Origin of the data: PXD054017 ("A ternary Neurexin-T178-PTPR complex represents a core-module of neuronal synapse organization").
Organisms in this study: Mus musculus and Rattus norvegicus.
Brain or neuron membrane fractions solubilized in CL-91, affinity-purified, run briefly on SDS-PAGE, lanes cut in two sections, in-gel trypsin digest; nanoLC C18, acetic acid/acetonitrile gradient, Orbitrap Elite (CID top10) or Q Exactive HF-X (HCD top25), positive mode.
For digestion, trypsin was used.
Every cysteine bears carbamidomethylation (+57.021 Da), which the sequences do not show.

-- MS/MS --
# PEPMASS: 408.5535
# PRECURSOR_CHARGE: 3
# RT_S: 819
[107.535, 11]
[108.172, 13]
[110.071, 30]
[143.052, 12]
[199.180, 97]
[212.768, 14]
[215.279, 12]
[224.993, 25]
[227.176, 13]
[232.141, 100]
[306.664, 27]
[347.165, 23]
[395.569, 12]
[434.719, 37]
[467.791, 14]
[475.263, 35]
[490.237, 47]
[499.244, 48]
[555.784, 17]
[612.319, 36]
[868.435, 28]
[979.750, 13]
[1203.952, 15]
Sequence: IIEGGAAHKDGR (high, 99%)
Modified residues: none | Calculated mass: 1222.6418 Da | Matched intensity: 79% | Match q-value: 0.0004 | Neutral mass: 1222.639 Da
Peak annotations: imm. H at 110.071, a2 at 199.180, b2 at 227.176, y2 at 232.141, y5++ at 306.664, y3 at 347.165, y9++ at 434.719, y4 at 475.263, y10-H2O++ at 490.237, y10++ at 499.244, y11++ at 555.784, y5 at 612.319, y9 at 868.435